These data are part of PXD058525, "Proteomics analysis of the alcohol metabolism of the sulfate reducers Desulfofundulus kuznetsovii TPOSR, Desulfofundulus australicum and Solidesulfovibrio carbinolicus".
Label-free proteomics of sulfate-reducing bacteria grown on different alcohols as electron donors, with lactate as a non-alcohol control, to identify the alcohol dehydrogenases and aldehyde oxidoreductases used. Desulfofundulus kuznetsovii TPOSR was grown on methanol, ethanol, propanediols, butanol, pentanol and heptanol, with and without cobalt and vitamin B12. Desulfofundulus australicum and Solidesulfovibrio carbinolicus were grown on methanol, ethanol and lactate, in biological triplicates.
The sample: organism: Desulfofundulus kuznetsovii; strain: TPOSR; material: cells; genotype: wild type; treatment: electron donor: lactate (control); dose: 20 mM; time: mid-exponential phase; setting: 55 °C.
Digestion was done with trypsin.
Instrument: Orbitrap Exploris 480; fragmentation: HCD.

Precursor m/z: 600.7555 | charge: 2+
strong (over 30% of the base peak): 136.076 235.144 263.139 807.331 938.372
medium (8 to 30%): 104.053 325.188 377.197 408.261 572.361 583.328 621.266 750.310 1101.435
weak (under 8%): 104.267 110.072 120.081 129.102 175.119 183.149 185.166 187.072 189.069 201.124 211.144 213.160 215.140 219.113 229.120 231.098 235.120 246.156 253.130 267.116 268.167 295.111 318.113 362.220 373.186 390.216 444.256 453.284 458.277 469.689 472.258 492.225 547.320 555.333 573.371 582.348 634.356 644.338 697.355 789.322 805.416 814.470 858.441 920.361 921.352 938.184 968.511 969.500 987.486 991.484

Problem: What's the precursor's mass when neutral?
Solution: 1199.496 Da, i.e. (m/z − 1.00728) × 2.

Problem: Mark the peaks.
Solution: y1 (175.119), y2 (246.156), y3 (377.197), y4 (492.225), y5 (621.266), y6 (750.310), y7 (807.331), y8 (938.372), y8^2 (469.689), y9 (1101.435), b2 (263.139), y7-18 (789.322), y8-18 (920.361), y8-17 (921.352), a2 (235.144), internal GE (187.072), internal MG (189.069), internal YM-28 (267.116), internal YM (295.111), internal MGE (318.113), imm(M) (104.053), imm(Y) (136.076)

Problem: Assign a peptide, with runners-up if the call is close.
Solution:
1. VYMGEEDMAR - confident, 99%

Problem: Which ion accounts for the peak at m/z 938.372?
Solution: The m/z 938.372 peak is y8, meaning the last 8 residues (MGEEDMAR), charge 1+.

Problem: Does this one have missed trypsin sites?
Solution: No site was missed.

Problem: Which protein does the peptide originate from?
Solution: Tryptophan synthase beta chain (trpB, A0A1M4W0R7, Desulfofundulus australicus), residues 134 to 143 (other genes whose proteins hold it: 2).